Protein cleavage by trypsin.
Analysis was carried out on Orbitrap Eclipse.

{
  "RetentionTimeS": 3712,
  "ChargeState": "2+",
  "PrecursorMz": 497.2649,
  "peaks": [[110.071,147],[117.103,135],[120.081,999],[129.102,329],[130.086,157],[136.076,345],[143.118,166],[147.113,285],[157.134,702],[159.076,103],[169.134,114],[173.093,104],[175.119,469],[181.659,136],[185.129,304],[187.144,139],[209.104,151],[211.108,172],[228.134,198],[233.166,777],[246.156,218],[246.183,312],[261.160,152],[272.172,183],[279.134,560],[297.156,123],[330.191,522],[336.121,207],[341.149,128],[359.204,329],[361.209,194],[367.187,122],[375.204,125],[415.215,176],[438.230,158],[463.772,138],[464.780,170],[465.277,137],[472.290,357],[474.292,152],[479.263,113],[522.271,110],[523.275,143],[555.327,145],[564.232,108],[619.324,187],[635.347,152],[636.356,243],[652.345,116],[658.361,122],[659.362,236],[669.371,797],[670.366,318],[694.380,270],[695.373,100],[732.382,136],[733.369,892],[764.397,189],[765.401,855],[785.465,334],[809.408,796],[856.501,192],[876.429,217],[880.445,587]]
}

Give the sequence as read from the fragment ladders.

Precursor (2+) at m/z 497.2649: neutral mass 992.515 Da.

y ladder (C-terminus first), start = water + proton (19.018):
y1 147.113: +128.095 = K
y2 246.183: +99.070 = V
y3 361.209: +115.026 = D
y4 474.292: +113.083 = L/I
y6 694.380: +220.088 = a gap that may be G + Y (this step gives no order)
y7 809.408: +115.028 = D
y8 880.445: +71.037 = A
Taking the last y ion from MH+ leaves 113.08 = L/I

That gives LAD{220.088}LDVK; these steps do not settle the rest. Any L could be I.

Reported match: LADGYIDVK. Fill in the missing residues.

220.088 = GY (calculated 220.085)
Its calculated mass is 992.518 Da, and the precursor gives 992.515.

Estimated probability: 0.99
Peak identities: 809.41 = y7; 157.13 = a2; 880.45 = y8; 136.08 = Imm-Y; 129.10 = y1-H2O; 246.18 = y2; 185.13 = b2; 147.11 = y1; 694.38 = y6; 336.12 = int DGY; 361.21 = y3; 130.09 = y1-NH3; 474.29 = y4